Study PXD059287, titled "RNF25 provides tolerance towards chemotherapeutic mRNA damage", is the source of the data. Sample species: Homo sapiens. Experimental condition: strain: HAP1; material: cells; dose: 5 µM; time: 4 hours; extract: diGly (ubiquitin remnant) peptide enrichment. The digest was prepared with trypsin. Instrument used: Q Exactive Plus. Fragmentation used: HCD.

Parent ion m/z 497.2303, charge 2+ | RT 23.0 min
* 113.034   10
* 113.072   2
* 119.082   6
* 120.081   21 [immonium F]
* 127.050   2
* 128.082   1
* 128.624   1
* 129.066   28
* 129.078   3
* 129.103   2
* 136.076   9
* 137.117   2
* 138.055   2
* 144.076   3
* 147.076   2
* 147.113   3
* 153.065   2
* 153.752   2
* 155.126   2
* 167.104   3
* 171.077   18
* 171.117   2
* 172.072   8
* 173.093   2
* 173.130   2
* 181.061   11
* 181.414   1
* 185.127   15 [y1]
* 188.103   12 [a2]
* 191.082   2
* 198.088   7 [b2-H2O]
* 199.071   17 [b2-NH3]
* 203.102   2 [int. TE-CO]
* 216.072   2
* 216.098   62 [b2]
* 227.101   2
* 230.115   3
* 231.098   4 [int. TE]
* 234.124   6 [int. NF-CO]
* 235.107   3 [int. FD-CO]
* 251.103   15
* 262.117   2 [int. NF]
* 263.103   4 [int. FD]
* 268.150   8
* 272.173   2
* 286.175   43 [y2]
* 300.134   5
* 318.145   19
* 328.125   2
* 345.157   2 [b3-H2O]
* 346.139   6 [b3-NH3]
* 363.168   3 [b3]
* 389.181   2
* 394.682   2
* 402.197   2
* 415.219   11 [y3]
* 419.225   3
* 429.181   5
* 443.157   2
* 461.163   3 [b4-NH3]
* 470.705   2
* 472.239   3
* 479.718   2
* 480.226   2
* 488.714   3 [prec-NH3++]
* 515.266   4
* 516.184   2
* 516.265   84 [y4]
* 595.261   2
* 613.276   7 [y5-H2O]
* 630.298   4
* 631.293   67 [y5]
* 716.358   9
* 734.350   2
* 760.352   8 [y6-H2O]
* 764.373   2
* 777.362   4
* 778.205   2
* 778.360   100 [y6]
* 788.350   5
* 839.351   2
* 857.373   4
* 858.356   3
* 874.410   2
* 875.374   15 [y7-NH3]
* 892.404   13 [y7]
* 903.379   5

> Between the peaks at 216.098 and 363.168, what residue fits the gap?
The gap amounts to 147.070; the matching residue is phenylalanine (F) at residue mass 147.068.

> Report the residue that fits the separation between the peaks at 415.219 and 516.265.
The residue mass of threonine (T) is 101.048, which matches the gap of 101.046.

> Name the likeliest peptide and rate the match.
  TNFDTETR[Label:13C(6)15N(4)] [99%]

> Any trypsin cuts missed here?
No missed cleavages.